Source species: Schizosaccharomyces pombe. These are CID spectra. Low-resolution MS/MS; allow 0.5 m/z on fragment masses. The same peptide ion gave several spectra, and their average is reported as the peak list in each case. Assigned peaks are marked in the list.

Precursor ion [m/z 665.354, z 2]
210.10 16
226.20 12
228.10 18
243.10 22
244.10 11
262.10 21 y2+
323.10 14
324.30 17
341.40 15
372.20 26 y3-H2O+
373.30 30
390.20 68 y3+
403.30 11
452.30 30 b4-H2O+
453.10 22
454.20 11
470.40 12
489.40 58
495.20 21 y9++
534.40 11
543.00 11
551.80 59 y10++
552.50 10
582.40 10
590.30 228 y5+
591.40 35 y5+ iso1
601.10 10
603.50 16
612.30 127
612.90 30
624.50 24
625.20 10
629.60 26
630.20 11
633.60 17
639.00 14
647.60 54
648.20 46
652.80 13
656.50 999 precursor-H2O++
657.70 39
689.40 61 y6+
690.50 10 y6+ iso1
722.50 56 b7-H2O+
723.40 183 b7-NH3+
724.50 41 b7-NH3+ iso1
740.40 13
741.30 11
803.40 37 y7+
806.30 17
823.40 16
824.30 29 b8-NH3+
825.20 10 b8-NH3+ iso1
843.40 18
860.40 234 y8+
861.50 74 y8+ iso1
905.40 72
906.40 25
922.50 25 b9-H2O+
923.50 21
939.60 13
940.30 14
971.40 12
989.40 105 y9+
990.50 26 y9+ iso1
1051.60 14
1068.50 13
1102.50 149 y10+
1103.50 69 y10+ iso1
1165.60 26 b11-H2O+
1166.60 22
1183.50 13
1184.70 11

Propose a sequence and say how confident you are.
QVLEGNVTVQDK, probability 99%

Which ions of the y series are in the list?
y2, y3, y5, y6, y7, y8, y9 and y10.

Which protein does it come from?
Probable peptidyl-prolyl cis-trans isomerase C27F1.06c (SPAC27F1.06c, Q10175), residues 254 to 265.

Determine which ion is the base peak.
At m/z 656.50: precursor-H2O++, corresponding to the whole peptide after loss of water.

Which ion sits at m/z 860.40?
Assignment for m/z 860.40: y8+, i.e. the last 8 residues (GNVTVQDK), charge 1+.